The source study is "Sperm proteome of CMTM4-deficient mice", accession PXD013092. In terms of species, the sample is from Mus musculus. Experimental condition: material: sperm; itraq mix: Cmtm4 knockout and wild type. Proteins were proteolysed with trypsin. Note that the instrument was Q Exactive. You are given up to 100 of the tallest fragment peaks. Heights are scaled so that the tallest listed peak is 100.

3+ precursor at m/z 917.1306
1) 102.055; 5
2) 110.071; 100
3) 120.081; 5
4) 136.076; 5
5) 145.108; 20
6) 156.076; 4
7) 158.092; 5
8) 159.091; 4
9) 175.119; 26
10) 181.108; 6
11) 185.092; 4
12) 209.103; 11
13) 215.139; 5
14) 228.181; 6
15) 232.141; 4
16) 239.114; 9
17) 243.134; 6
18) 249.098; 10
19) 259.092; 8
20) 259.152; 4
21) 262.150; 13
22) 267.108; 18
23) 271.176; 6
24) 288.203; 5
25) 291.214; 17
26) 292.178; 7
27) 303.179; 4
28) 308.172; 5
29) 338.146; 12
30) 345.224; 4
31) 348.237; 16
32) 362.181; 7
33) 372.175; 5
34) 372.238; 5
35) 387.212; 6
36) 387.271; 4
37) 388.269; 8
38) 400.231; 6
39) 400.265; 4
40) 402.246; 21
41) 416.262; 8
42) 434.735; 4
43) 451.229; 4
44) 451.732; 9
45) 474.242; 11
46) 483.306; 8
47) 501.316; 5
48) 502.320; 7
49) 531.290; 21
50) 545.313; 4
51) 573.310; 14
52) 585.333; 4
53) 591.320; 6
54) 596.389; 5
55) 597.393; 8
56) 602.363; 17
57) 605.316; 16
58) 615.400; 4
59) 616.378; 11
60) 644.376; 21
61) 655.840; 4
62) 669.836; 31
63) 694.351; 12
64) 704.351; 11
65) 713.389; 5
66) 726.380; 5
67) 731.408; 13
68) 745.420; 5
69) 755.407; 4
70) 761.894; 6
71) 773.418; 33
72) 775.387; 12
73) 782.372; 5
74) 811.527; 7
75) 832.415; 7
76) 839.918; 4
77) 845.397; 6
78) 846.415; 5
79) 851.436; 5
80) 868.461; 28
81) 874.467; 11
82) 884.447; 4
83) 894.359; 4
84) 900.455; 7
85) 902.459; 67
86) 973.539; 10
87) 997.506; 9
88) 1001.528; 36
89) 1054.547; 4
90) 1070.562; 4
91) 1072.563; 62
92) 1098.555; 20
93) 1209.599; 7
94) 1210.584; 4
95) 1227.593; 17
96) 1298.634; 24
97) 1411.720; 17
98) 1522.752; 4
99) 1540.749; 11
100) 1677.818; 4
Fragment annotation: {"y1+ +R": 175.119, "y2+ +L": 288.203, "y3+ +V": 387.271, "y5+ +NT": 602.363, "y6+ +E": 731.408, "y7+ +H": 868.461, "y7++": 434.735, "y8+ +E": 997.506, "y9+ +T": 1098.555, "y10+ +E": 1227.593, "y11+ +A": 1298.634, "y12+ +L": 1411.720, "y13+ +E": 1540.749, "y14+ +H": 1677.818, "b2+ +(itraq4)-KE": 402.246, "b3+ +E": 531.290, "b4+ +L": 644.376, "b5+ +E": 773.418, "b5++": 387.212, "b6+ +E": 902.459, "b6++": 451.732, "b7+ +V": 1001.528, "b8+ +A": 1072.563, "b9++ +H": 605.316, "b10++ +E": 669.836, "b11++ +L": 726.380, "b12++ +A": 761.894, "y1-NH3+": 158.092, "y2-NH3+": 271.176, "y5-NH3+": 585.333, "y6-H2O+": 713.389, "y7-NH3+": 851.436, "y13-H2O+": 1522.752, "b5-H2O+": 755.407, "b6-H2O+": 884.447, "b8-H2O+": 1054.547, "a4+": 616.378, "a5+": 745.420, "a6+": 874.467, "a7+": 973.539, "int(AH-CO)": 181.108, "int(AH)": 209.103, "int(EL-CO)": 215.139, "int(HE-CO)": 239.114, "int(EL)": 243.134, "int(HE-H2O)": 249.098, "int(EE)": 259.092, "int(HE)": 267.108, "int(VAH)": 308.172, "int(AHE)": 338.146, "int(EEL)": 372.175, "int(AHEL)": 451.229, "imm. E": 102.055, "imm. H": 110.071, "intact tag": 145.108}
Rank 1: (itraq4)-KEELEEVAHELAETEHENTVLR 60% / K(itraq4)EELEEVAHELAETEHENTVLR 40%